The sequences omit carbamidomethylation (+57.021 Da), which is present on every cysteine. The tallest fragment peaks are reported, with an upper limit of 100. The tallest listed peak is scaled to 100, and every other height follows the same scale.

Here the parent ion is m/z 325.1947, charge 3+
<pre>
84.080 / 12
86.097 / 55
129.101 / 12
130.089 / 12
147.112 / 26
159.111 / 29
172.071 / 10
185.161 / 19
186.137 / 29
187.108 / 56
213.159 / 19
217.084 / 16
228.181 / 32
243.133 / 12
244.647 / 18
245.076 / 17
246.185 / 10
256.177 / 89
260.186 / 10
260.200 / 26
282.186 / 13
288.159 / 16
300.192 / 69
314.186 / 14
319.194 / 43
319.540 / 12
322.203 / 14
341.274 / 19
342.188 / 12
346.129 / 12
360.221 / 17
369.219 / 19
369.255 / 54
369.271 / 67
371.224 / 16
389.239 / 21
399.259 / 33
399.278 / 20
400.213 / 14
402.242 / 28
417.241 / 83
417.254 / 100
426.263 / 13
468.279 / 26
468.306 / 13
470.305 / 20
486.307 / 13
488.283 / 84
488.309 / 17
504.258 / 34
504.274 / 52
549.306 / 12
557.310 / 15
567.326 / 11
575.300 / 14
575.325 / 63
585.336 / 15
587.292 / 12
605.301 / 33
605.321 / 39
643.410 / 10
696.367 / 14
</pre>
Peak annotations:
| m/z | ion |
|---|---|
| 147.112 | y_1 +K |
| 246.185 | y_2 +V |
| 360.221 | y_3 +N |
| 417.241 | y_4 +G |
| 488.283 | y_5 +A |
| 244.647 | y_5²⁺ |
| 575.325 | y_6 +S |
| 288.159 | y_6²⁺ |
| 187.108 | b_2 +SV |
| 300.192 | b_3 +L |
| 399.259 | b_4 +V |
| 129.101 | y_1-H2O |
| 400.213 | y_4-NH3 |
| 557.310 | y_6-H2O |
| 282.186 | b_3-H2O |
| 468.279 | b_5-H2O |
| 159.111 | a_2 |
| 319.194 | precursor-H2O³⁺ |
| 84.080 | imm K-NH3 |
| 86.097 | imm L/I |
Peptide candidates: {"SVLVSAGNVK": "firm"}
Modified residues: none | Monoisotopic mass: 972.5604 Da | Matched intensity: 41% | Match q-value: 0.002 | Precursor neutral mass: 972.562 Da

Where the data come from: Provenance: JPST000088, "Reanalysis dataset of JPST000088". This one is from Homo sapiens. Enzyme: trypsin. Recorded on TripleTOF 5600.